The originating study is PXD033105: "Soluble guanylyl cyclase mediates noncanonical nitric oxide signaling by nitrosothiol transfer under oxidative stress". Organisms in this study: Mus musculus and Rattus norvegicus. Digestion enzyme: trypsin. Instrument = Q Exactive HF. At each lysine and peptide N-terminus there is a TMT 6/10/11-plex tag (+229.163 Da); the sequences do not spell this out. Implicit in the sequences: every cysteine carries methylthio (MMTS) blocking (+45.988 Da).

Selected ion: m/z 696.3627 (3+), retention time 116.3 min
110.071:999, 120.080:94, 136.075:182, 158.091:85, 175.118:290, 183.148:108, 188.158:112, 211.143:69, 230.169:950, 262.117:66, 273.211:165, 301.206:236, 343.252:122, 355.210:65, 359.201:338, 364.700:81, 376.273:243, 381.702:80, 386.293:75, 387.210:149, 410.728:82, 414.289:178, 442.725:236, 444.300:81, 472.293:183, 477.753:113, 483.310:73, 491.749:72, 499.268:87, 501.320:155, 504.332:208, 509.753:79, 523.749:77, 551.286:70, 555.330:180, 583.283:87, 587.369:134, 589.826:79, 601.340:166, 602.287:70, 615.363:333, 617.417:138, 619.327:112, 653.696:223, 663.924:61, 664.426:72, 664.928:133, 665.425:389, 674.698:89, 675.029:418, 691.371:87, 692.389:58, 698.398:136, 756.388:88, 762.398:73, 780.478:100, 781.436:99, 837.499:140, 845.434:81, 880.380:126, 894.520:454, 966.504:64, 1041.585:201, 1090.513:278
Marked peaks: 376.273 (y1), 504.332 (y2), 617.417 (y3), 780.478 (y4), 837.499 (y5), 894.520 (y6), 1041.585 (y7), 589.826 (y8++), 301.206 (b1), 414.289 (b2), 501.320 (b3), 615.363 (b4), 762.398 (b5), 523.749 (b7++), 483.310 (b3-H2O), 698.398 (b5-CH4SO), 845.434 (b6-CH4SO), 273.211 (a1), 386.293 (a2), 587.369 (a4), 675.029 (precursor-CH4SO+++), 262.117 (internal-FGG), 110.071 (imm H), 120.080 (imm F), 136.075 (imm Y), 230.169 (whole tag)
Match: ALSNM[Oxidation]M[Oxidation]HFGGYIQK (prob. 99%)
Chemical formula: C87[13C]8H149N21[15N]2O25S2; Theoretical neutral mass: 2086.0745 Da; Mass error: -4.0 ppm; Matched intensity: 55%; Backbone bonds with an ion: 13 of 13; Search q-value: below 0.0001; Observed mass: 2086.066 Da